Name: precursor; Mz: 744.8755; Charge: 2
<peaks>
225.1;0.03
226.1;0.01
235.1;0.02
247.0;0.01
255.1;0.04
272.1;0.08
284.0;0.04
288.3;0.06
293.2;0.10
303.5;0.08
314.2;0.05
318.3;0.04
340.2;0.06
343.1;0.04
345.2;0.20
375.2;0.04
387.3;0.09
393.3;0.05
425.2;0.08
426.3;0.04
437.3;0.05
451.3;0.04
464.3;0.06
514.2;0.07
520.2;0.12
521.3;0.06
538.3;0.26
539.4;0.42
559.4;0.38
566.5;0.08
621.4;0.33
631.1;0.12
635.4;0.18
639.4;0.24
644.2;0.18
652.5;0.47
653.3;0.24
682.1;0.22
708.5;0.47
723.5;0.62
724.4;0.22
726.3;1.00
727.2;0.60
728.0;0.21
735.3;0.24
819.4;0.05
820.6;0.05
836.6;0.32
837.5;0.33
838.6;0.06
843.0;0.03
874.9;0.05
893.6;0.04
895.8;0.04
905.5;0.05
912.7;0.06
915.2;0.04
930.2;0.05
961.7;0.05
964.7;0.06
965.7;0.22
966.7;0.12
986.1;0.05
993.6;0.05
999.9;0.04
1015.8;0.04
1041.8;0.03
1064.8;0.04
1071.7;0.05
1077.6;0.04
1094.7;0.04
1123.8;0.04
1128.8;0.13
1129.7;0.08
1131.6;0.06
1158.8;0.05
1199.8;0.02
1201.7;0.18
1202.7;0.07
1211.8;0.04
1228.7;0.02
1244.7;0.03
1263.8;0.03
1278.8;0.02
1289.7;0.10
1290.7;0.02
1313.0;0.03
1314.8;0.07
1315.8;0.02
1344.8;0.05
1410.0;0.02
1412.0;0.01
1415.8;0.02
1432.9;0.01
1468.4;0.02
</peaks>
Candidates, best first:
- SDSAYEIALNHIR (very high, 99%)
Mods: none
Formula: C64H101N19O22
Precursor mass error: -0.3 ppm
Intensity explained: 36%
Bonds covered: 11 of 12
Protein match: AAA+ ATPase domain-containing protein (D5086_0000303360, A0A4U5MNK9)
Measured neutral mass: 1487.736 Da
Peptide ends: one end was not made by the enzyme
Stretches of unproven order: S1-D2
Ions assigned:
288.3,y2 +IR
425.2,y3 +H
539.4,y4 +N
652.5,y5 +L
723.5,y6 +A
836.6,y7 +I
965.7,y8 +E
1128.8,y9 +Y
1199.8,y10 +A
644.2,y11 2+ +S
837.5,b8
1201.7,b11 +LNH
1314.8,b12 +I
272.1,b3-H2O
635.4,b6-H2O
819.4,b8-H2O
724.4,y6 13C
838.6,b8 13C
966.7,y8 13C
1129.7,y9 13C
1202.7,b11 13C
1315.8,b12 13C

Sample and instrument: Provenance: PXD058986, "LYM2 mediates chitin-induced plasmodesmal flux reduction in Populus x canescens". Organism: Populus tremula x Populus alba. Leaf extract chitin magnetic-bead pull-down, SDS-PAGE, excised gel region in-gel trypsin digest, C18 stage tip; nanoLC on Acclaim PepMap RSLC, Orbitrap Velos Pro, data-dependent top15 CID in ion trap (MaxQuant peak lists). Conditions of this sample: strain: INRA 717-1B4; material: leaf; extract: chitin bead affinity pull-down, SDS-PAGE gel slice in-gel tryptic digest. Cleavage enzyme: trypsin. Instrument for these spectra: LTQ Orbitrap Velos. MS2 resolution: low (0.5 m/z tolerance).